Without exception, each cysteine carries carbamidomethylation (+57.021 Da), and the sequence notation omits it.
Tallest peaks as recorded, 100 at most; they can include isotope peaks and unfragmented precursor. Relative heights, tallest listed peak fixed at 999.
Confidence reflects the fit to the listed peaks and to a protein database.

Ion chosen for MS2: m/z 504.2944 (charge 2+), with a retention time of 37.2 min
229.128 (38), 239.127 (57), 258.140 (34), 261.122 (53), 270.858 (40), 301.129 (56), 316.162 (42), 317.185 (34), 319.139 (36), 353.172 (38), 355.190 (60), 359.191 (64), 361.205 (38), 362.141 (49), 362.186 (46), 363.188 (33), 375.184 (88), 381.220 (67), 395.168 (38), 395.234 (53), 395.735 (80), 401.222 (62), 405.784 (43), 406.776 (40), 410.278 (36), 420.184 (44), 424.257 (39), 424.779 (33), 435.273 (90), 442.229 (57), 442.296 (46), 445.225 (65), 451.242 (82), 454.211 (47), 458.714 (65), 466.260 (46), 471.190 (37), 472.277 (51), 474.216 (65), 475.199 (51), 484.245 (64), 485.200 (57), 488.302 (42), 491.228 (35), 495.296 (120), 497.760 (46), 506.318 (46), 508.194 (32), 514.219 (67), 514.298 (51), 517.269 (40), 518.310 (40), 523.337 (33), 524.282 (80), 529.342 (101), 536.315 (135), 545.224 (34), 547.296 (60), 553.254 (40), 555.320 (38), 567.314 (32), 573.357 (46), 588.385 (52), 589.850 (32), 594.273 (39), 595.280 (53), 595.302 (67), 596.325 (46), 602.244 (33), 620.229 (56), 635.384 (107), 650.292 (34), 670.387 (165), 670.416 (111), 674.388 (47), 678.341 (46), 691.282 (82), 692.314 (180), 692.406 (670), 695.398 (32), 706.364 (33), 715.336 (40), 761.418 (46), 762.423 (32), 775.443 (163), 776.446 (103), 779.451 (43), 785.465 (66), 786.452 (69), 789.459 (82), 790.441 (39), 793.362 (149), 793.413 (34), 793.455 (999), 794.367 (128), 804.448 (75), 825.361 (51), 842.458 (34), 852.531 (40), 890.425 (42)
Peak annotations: 435.273 y3 +IFR, 536.315 y4 +T, 635.384 y5 +V, 692.406 y6 +G, 793.455 y7 +T, 472.277 b5, 518.310 y4-H2O, 674.388 y6-H2O, 775.443 y7-H2O, 355.190 b4-H2O, 555.320 b6-H2O, 495.296 p-H2O^2, 359.191 internal TGVT, 776.446 y7-H2O M+1
Proposed peptide: TITGVTIFR (0.99)
Modified residues: none | Precursor mass error: -6.8 ppm | Matched intensity: 36% | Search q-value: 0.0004 | Source protein: YjgP/YjgQ family membrane permease (CCNA_01213, A0A0H3C5Z4) | Location: 167-175 | Taxon: Caulobacter vibrioides | Precursor neutral mass: 1006.574 Da | Order taken from the database: T1-I2, I7-R9

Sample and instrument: Organism(s): Caulobacter vibrioides NA1000. Recorded for this sample: strain: NA1000; medium: PYE. The peptides result from digestion with trypsin. MS/MS acquired on timsTOF Pro.